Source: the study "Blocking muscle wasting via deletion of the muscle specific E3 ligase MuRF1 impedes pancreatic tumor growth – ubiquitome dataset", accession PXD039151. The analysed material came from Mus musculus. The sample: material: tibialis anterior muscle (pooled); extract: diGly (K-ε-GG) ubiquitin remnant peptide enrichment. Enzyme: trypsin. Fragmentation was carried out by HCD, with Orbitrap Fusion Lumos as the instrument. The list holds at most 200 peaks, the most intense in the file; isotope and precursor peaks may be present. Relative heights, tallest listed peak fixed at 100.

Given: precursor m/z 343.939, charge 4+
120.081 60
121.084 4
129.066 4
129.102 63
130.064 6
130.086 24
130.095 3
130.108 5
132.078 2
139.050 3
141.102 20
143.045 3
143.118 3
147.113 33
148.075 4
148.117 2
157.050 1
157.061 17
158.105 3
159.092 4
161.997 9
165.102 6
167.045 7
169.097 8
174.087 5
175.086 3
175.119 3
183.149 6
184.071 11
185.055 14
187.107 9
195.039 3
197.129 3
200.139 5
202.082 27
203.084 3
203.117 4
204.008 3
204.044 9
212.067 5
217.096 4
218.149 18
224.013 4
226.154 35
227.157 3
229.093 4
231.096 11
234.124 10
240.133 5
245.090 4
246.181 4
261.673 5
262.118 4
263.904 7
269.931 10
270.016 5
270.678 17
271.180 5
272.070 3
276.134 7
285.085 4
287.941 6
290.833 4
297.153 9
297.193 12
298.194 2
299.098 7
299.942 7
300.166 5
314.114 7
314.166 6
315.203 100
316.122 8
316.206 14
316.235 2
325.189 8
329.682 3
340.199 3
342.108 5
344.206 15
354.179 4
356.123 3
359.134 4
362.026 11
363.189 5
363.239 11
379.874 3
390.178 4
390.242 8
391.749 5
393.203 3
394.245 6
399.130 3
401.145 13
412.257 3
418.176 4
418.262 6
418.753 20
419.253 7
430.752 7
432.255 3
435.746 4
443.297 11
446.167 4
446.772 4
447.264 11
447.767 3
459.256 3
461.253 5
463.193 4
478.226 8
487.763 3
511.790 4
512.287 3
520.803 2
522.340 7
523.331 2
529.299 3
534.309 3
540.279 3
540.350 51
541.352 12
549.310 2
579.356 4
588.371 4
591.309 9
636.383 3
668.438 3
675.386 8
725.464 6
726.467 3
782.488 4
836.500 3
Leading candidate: SNNFQK(gg)PKPAK (almost certain, 99%)
Formula: C60H97N19O18 | Monoisotopic mass: 1371.7259 Da | Intensity explained: 57% | Cleavages seen: 9 of 10 | Measured neutral mass: 1371.727 Da
Peak identities: 120.08 is imm F, 121.08 is imm F M+1, 129.10 is y_1-H2O, 130.09 is y_1-NH3, 141.10 is int. PA-CO, 147.11 is y_1, 148.12 is y_1 M+1, 158.11 is y_3^2, 169.10 is int. PA, 174.09 is a_2, 184.07 is b_2-H2O, 185.06 is b_2-NH3, 200.14 is y_2-H2O, 202.08 is b_2, 203.08 is b_2 M+1, 218.15 is y_2, 226.15 is int. PK, 227.16 is int. PK M+1, 229.09 is int. NN, 234.12 is int. NF-CO, 262.12 is int. NF, 270.68 is y_5^2, 271.18 is y_5^2 M+1, 276.13 is int. FQ, 297.19 is y_3-H2O, 298.19 is y_3-H2O M+1, 299.10 is b_3-NH3, 315.20 is y_3, 316.12 is b_3, 316.21 is y_3 M+1, 340.20 is int. K(gg)P, 390.18 is int. NFQ, 391.75 is y_6^2, 394.25 is int. PKPA, 443.30 is y_4, 446.17 is b_4-NH3, 447.26 is y_7-NH3^2, 447.77 is y_7-NH3^2 M+1, 463.19 is b_4, 520.80 is y_8-NH3^2, 540.35 is y_5, 541.35 is y_5 M+1, 782.49 is y_6